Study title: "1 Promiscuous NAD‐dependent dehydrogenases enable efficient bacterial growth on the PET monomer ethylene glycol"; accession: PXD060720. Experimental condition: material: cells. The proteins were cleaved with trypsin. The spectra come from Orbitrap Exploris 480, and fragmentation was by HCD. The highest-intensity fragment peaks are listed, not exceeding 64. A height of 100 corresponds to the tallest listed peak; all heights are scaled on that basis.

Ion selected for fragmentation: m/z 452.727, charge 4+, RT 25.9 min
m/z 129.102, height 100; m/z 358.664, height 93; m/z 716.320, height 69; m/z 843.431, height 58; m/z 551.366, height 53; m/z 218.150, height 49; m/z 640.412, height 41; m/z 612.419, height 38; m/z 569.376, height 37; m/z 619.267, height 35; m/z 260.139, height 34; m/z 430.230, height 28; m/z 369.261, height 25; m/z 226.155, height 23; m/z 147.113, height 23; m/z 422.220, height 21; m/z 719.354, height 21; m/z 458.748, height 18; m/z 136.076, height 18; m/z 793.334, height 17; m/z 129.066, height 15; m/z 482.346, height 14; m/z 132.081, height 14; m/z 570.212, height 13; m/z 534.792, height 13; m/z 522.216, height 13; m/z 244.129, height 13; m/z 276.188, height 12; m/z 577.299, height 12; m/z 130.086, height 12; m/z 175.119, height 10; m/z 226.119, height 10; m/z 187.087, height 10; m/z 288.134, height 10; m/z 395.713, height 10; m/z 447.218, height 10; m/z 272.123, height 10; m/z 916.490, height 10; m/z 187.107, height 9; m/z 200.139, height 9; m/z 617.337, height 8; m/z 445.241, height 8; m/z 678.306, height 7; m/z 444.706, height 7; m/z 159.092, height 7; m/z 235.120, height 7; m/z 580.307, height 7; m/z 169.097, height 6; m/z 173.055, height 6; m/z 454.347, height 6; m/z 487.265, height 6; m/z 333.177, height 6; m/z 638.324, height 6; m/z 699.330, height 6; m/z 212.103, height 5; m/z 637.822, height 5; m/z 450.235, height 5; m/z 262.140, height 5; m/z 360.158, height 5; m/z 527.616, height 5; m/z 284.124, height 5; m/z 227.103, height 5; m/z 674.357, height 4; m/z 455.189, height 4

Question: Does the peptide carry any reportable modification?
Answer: None to report.

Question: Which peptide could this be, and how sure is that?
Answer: VDGVYDKDPNKFPDAK
Match probability: 0.99
Could also be: none close

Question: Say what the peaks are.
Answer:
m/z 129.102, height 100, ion y1-H2O; m/z 358.664, height 93, ion ?; m/z 716.320, height 69, ion ?; m/z 843.431, height 58, ion ?; m/z 551.366, height 53, ion ?; m/z 218.150, height 49, ion y2; m/z 640.412, height 41, ion ?; m/z 612.419, height 38, ion ?; m/z 569.376, height 37, ion ?; m/z 619.267, height 35, ion ?; m/z 260.139, height 34, ion ?; m/z 430.230, height 28, ion y4; m/z 369.261, height 25, ion ?; m/z 226.155, height 23, ion ?; m/z 147.113, height 23, ion y1; m/z 422.220, height 21, ion ?; m/z 719.354, height 21, ion y12²⁺; m/z 458.748, height 18, ion y8²⁺; m/z 136.076, height 18, ion Imm-Y; m/z 793.334, height 17, ion ?; m/z 129.066, height 15, ion ?; m/z 482.346, height 14, ion ?; m/z 132.081, height 14, ion ?; m/z 570.212, height 13, ion ?; m/z 534.792, height 13, ion ?; m/z 522.216, height 13, ion int(YDKD); m/z 244.129, height 13, ion a3; m/z 276.188, height 12, ion ?; m/z 577.299, height 12, ion y5; m/z 130.086, height 12, ion y1-NH3; m/z 175.119, height 10, ion ?; m/z 226.119, height 10, ion ?; m/z 187.087, height 10, ion ?; m/z 288.134, height 10, ion ?; m/z 395.713, height 10, ion ?; m/z 447.218, height 10, ion ?; m/z 272.123, height 10, ion b3; m/z 916.490, height 10, ion y8; m/z 187.107, height 9, ion a2; m/z 200.139, height 9, ion y2-H2O; m/z 617.337, height 8, ion ?; m/z 445.241, height 8, ion ?; m/z 678.306, height 7, ion ?; m/z 444.706, height 7, ion ?; m/z 159.092, height 7, ion ?; m/z 235.120, height 7, ion ?; m/z 580.307, height 7, ion y10²⁺; m/z 169.097, height 6, ion ?; m/z 173.055, height 6, ion ?; m/z 454.347, height 6, ion ?; m/z 487.265, height 6, ion int(PNKF); m/z 333.177, height 6, ion y3; m/z 638.324, height 6, ion y11²⁺+i; m/z 699.330, height 6, ion ?; m/z 212.103, height 5, ion ?; m/z 637.822, height 5, ion y11²⁺; m/z 450.235, height 5, ion y8-NH3²⁺; m/z 262.140, height 5, ion ?; m/z 360.158, height 5, ion int(FPD); m/z 527.616, height 5, ion ?; m/z 284.124, height 5, ion int(PDA); m/z 227.103, height 5, ion ?; m/z 674.357, height 4, ion ?; m/z 455.189, height 4, ion ?
Another precursor seems to contribute: RVLISAPGDNADK, charge 3, m/z 452.58; its peaks: y2 262.140, b3 369.261, y4 447.218, b4 482.346, b5 569.376, y6 619.267, b6 640.412, y7 716.320